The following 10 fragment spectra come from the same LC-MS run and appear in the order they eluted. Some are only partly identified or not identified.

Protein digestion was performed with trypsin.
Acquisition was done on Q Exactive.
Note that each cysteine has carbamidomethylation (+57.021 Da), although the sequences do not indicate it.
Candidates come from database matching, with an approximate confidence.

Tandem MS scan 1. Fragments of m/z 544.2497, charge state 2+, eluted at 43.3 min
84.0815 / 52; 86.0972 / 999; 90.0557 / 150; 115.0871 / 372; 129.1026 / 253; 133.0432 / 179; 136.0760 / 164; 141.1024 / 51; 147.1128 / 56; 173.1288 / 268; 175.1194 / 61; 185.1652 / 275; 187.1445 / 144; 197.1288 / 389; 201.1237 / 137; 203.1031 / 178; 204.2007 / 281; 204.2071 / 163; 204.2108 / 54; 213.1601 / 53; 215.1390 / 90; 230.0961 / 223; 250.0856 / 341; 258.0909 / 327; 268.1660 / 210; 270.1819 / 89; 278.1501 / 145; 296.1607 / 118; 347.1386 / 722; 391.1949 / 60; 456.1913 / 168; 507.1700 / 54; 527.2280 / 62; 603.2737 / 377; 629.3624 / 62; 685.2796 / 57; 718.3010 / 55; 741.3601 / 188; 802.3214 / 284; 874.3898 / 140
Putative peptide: ITAPPTCPCA
Reliability: 99%
Chemical formula: C45H74N12O15S2
Calculated mass: 1086.4838 Da
Bonds covered: 6 of 9
Observed mass: 1086.485 Da
Fragment annotation:
- 86.10: immonium L/I
- 90.06: y1
- 133.04: immonium C(cam)
- 187.14: a2
- 197.13: b2-H2O
- 215.14: b2
- 230.10: CP-CO internal
- 250.09: y2
- 258.09: CP internal
- 268.17: b3-H2O
- 278.15: PPT-H2O internal
- 296.16: PPT internal
- 347.14: y3
- 456.19: PPTC internal
- 507.17: y4
- 741.36: b7
- 802.32: y7

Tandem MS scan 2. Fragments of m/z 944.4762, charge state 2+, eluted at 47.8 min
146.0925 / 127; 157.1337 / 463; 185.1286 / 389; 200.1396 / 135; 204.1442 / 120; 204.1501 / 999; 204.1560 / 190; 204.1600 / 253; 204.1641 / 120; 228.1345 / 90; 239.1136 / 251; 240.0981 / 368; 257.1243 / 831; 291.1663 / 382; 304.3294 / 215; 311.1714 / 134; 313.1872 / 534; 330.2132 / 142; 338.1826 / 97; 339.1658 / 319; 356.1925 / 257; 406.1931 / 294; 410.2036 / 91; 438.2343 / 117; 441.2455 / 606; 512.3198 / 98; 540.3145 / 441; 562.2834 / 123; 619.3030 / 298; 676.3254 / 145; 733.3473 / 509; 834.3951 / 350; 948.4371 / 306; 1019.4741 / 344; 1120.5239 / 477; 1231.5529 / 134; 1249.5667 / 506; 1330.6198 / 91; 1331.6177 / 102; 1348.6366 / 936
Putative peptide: AIQQVVETANTGGGGVDSGK
Reliability: 99%
Chemical formula: C77H130N24O31
Calculated mass: 1886.9334 Da
Bonds covered: 15 of 19
Observed mass: 1886.938 Da
Fragment annotation:
- 157.13: a2
- 185.13: b2
- 200.14: QV-CO internal
- 228.13: QV internal
- 257.12: QQ internal
- 291.17: y3
- 313.19: b3
- 356.19: QQV internal
- 406.19: y4
- 441.25: b4
- 512.32: a5
- 540.31: b5
- 562.28: y6
- 619.30: y7
- 676.33: y8
- 733.35: y9
- 834.40: y10
- 948.44: y11
- 1019.47: y12
- 1120.52: y13
- 1231.55: y14-H2O
- 1249.57: y14
- 1330.62: y15-H2O
- 1331.62: y15-NH3
- 1348.64: y15

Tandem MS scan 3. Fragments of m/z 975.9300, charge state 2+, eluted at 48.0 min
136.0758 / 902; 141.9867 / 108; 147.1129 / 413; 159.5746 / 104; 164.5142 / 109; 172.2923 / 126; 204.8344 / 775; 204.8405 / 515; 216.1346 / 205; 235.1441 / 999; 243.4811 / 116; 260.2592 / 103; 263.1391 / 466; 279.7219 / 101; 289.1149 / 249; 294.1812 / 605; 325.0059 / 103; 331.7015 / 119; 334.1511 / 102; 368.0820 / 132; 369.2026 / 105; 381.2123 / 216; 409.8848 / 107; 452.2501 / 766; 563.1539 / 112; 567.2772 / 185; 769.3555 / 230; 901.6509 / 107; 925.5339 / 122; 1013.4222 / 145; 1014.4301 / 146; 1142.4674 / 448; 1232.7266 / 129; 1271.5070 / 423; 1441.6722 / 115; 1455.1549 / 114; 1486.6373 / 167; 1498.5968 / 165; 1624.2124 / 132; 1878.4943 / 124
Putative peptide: YVSNSKEEN(deam)EAMDASFK with an M+1 precursor
Reliability: 85%
Chemical formula: C82H124N20O33S
Calculated mass: 1948.8360 Da
Bonds covered: 11 of 16
Observed mass: 1949.845 Da (M+1 peak)
Fragment annotation:
- 136.08: immonium Y
- 147.11: y1
- 216.13: SK internal
- 235.14: a2
- 263.14: b2
- 289.11: SNS internal
- 294.18: y2
- 381.21: y3
- 452.25: y4
- 567.28: y5
- 769.36: y7
- 1013.42: y9
- 1014.43: y9 M+1
- 1142.47: y10
- 1271.51: y11
- 1486.64: y13
- 1498.60: b13

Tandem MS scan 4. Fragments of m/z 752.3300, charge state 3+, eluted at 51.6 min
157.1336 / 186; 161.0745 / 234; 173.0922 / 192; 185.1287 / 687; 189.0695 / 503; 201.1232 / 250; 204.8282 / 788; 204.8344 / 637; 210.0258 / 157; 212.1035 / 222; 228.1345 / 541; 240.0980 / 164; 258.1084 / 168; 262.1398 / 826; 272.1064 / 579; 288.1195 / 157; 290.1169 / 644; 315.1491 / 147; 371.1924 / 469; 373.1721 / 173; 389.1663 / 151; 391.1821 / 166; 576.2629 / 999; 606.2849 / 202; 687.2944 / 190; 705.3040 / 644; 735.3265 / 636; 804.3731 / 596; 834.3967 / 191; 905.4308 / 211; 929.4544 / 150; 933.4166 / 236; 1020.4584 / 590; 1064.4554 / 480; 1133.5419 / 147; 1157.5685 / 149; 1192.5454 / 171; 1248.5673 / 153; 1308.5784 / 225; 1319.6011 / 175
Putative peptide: MGTATDIEQ(deam)DKMEVEGQEDK
Reliability: 75%
Alternative assignments: MGTATDIEQDKMEVEGQEDK with an M+1 precursor (15%)
Observed mass: 2253.968 Da
Fragment annotation (top candidate):
- 161.07: a2
- 173.09: TA internal
- 189.07: b2
- 240.10: QE-H2O internal
- 258.11: QE internal
- 262.14: y2
- 272.11: b3-H2O
- 288.12: ATD internal
- 290.12: b3
- 373.17: y3-H2O
- 389.17: TATD internal
- 391.18: y3
- 576.26: y5
- 687.29: y6-H2O
- 705.30: y6
- 804.37: y7
- 933.42: y8
- 1064.46: y9
- 1192.55: y10

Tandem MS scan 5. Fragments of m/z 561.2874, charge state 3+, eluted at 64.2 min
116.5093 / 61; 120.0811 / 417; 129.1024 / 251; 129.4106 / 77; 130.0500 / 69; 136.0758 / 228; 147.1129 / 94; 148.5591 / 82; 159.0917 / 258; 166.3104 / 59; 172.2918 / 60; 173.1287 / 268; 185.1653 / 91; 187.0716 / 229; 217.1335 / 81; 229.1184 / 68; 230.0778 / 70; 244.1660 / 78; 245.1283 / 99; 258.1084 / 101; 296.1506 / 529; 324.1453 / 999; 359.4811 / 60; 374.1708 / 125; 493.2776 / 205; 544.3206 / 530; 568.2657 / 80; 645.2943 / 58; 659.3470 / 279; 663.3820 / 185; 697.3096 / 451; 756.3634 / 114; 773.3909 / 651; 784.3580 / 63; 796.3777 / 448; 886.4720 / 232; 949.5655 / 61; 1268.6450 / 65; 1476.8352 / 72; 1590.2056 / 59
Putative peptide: HWPFQ(deam)VINDSGRPK
Reliability: 90%
Chemical formula: C77H112N22O21
Calculated mass: 1680.8372 Da
Bonds covered: 9 of 13
Observed mass: 1680.840 Da
Fragment annotation:
- 120.08: immonium F
- 129.10: y1-H2O
- 147.11: y1
- 159.09: immonium W
- 217.13: PF-CO internal
- 229.12: Q(deam)V internal
- 230.08: ND internal
- 244.17: y2
- 245.13: PF internal
- 296.15: a2
- 324.15: b2
- 374.17: PFQ(deam) internal
- 493.28: y9²⁺
- 544.32: y5
- 568.27: b4
- 659.35: y6
- 697.31: b5
- 756.36: y7-NH3
- 773.39: y7
- 796.38: b6
- 886.47: y8

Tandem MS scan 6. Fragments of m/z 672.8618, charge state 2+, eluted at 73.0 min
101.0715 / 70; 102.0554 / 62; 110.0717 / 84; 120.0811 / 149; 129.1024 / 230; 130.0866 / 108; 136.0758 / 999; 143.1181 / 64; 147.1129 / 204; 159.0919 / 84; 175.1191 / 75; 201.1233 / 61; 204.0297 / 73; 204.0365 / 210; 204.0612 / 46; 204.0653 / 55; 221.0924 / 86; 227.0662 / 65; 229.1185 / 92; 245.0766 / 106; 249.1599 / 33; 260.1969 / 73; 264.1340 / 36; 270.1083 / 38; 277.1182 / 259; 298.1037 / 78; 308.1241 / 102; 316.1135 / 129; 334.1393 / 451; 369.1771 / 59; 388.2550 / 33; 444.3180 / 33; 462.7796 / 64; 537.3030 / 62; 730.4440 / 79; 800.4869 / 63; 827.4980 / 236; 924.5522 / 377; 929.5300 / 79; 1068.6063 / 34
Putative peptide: EDAVENEIAILK with an M+1 precursor
Reliability: 99%
Chemical formula: C58H98N14O22
Calculated mass: 1342.6980 Da
Bonds covered: 7 of 11
Observed mass: 1343.709 Da (M+1 peak)
Fragment annotation:
- 102.06: a1
- 129.10: y1-H2O
- 130.09: y1-NH3
- 147.11: y1
- 227.07: b2-H2O
- 245.08: b2
- 260.20: y2
- 298.10: b3-H2O
- 316.11: b3
- 444.32: y4
- 800.49: y7
- 929.53: y8

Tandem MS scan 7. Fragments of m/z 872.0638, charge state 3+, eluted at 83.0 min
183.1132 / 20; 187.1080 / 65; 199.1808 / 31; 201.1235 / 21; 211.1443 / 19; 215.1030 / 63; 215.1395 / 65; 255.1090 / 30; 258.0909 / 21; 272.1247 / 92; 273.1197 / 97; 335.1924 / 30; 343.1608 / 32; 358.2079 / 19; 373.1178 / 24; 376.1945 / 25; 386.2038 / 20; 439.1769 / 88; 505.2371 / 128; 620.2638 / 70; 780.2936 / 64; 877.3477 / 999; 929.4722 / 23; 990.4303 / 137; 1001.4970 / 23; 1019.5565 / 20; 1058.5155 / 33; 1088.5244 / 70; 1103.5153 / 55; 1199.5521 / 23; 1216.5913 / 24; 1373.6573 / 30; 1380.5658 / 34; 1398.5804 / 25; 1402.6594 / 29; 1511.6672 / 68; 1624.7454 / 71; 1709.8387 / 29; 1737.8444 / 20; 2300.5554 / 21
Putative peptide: GTNLTGMGLGEDETILIPCDENSR + a sodium ion in place of a proton (+21.982 Da) (site open)
Reliability: 40%
Observed mass: 2613.170 Da
Fragment annotation:
- 211.14: IP internal
- 215.14: LT internal
- 255.11: b3-H2O
- 258.09: PC internal
- 273.12: b3
- 358.21: a4
- 373.12: PCD internal
- 376.19: y3
- 386.20: b4
- 439.18: y7²⁺
- 505.24: y4
- 620.26: y5
- 780.29: y6
- 877.35: y7
- 990.43: y8
- 1103.52: y9
- 1216.59: y10
- 1380.57: b14-H2O
- 1398.58: b14
- 1511.67: b15
- 1624.75: b16
- 1709.84: a17
- 1737.84: b17

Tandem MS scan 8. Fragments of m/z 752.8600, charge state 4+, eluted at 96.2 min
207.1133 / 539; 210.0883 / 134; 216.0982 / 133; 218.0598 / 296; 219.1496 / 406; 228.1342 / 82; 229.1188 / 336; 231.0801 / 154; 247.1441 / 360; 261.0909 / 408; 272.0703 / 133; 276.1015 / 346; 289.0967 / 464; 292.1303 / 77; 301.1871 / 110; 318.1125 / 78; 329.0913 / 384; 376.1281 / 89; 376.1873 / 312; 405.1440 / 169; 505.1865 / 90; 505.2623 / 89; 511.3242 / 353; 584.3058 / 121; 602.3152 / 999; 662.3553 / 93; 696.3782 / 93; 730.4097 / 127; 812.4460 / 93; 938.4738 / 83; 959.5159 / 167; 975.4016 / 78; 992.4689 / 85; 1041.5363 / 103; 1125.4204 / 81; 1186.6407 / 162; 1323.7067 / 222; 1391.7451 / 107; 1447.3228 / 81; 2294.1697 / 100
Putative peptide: SGMECGASFGEMLDLVHNITQKPTQEK with an M+1 precursor
Reliability: 90%
Chemical formula: C126H203N35O44S3
Calculated mass: 3006.3885 Da
Bonds covered: 8 of 26
Observed mass: 3007.411 Da (M+1 peak)
Fragment annotation:
- 216.10: GAS internal
- 276.10: b3
- 289.10: CGA internal
- 292.13: SFG internal
- 318.11: GME internal
- 376.13: CGAS internal
- 405.14: b4
- 505.26: y4
- 584.31: y5-H2O
- 602.32: y5
- 662.36: y11²⁺
- 730.41: y6
- 959.52: y8
- 1186.64: y10
- 1323.71: y11

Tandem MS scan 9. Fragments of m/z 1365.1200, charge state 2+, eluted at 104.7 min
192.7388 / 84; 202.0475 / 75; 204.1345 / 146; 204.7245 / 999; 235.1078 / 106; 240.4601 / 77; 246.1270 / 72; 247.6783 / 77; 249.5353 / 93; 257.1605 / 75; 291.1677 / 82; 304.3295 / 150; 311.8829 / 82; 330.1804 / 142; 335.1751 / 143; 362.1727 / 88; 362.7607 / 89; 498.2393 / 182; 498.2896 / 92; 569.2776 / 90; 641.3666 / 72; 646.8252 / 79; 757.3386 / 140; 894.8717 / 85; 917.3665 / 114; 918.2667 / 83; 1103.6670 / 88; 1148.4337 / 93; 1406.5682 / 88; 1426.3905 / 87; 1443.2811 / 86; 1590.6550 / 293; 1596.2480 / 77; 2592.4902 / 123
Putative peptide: LSFVDFATGSLGQGLSCACGMAYMGK with an M+1 precursor
Reliability: 90%
Chemical formula: C117H182N30O37S4
Calculated mass: 2727.2165 Da
Bonds covered: 8 of 25
Observed mass: 2728.225 Da (M+1 peak)
Fragment annotation:
- 204.13: y2
- 330.18: b3-H2O
- 335.18: y3
- 362.17: FVD internal
- 498.24: y4
- 569.28: y5
- 757.34: y7
- 917.37: y8
- 1148.43: y10
- 1590.66: y15

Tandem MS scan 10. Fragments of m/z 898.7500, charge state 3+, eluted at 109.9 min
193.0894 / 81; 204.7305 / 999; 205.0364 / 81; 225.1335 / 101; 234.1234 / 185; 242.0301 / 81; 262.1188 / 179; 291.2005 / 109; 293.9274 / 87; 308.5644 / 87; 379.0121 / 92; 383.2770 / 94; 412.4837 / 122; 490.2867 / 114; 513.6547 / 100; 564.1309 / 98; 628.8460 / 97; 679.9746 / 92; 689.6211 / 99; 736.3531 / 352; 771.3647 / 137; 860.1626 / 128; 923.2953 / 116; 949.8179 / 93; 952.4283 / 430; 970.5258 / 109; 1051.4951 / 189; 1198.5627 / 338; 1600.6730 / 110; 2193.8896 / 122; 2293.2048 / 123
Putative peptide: NFSMMGLASGEAGQLFVTDMDTIEK with an M+2 precursor
Reliability: 90%
Chemical formula: C115H182N28O40S3
Calculated mass: 2691.2230 Da
Bonds covered: 6 of 24
Observed mass: 2693.228 Da (M+2 peak)
Fragment annotation:
- 234.12: a2
- 262.12: b2
- 490.29: y4
- 736.35: y6
- 952.43: y8
- 1051.50: y9
- 1198.56: y10